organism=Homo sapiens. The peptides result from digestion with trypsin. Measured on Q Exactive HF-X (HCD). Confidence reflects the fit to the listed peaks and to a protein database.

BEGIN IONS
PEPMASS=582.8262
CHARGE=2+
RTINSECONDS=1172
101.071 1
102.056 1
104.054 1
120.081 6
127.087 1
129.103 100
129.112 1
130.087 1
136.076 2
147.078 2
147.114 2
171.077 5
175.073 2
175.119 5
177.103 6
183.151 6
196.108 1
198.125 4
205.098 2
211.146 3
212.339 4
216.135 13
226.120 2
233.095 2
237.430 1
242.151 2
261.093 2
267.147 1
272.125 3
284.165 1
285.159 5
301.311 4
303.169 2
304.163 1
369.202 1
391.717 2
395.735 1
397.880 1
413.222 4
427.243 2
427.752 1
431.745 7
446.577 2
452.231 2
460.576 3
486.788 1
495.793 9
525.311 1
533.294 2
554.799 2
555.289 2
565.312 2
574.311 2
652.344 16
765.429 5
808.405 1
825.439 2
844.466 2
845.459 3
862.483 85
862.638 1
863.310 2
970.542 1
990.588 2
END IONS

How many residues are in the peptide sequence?
10 residues in total.

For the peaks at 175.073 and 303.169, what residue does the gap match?
The peaks are 128.096 apart, matching lysine (K) with residue mass 128.095.

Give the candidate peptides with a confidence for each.
SSKPISINYR
Reliability: very high

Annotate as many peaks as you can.
136.08 -> immonium Y | 147.08 -> a(2) | 175.07 -> b(2) | 175.12 -> y(1) | 183.15 -> internal-PI-28 | 198.13 -> internal-SK-18 | 211.15 -> internal-PI | 216.14 -> internal-SK | 285.16 -> b(3)-18 | 303.17 -> b(3) | 431.75 -> y(7)^2+ | 452.23 -> y(3) | 486.79 -> y(8)-18^2+ | 495.79 -> y(8)^2+ | 565.31 -> y(4) | 574.31 -> parent-17^2+ | 652.34 -> y(5) | 765.43 -> y(6) | 844.47 -> y(7)-18 | 845.46 -> y(7)-17 | 862.48 -> y(7) | 990.59 -> y(8)